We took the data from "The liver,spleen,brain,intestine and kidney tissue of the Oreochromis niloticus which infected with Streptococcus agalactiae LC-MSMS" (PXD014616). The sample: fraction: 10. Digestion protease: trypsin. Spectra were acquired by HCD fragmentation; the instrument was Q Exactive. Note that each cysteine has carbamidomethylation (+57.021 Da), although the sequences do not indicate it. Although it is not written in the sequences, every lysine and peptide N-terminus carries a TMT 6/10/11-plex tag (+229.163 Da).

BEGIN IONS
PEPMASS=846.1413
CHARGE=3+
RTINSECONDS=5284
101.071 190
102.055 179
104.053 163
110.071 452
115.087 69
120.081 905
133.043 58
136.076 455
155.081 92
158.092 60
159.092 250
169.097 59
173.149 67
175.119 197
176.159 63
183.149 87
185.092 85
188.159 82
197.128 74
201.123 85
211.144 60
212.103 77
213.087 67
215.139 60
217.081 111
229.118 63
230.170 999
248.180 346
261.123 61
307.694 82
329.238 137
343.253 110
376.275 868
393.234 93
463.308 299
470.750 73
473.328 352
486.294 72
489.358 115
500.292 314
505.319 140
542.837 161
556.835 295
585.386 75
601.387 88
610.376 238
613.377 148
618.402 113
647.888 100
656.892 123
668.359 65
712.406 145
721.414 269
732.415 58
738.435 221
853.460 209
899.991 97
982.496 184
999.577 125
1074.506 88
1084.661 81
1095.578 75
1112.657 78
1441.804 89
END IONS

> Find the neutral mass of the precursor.
2535.402 Da [(m/z − 1.00728) × 3].

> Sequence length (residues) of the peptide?
A total of 19 residues.

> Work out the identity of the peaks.
376.275 [y1 +K]; 463.308 [y2 +S]; 610.376 [y3 +F]; 738.435 [y5 +GA]; 853.460 [y6 +D]; 982.496 [y7 +E]; 1095.578 [y8 +I]; 307.694 [b3^2+ +RID]; 999.577 [b7]; 500.292 [b7^2+]; 1112.657 [b8 +L]; 556.835 [b8^2+]; 613.377 [b9^2+ +I]; 656.892 [b10^2+ +S]; 721.414 [b11^2+ +E]; 899.991 [b14^2+ +IED]; 647.888 [b10-18^2+]; 712.406 [b11-18^2+]; 1084.661 [a8]; 197.128 [int. LT-18]; 201.123 [int. IS]; 215.139 [int. LT]; 217.081 [int. SE]; 229.118 [int. ID]; 102.055 [imm E]; 120.081 [imm F]; 230.170 [cleaved tag]

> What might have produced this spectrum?
- RIDLTGNLISEIEDGAFSK	0.99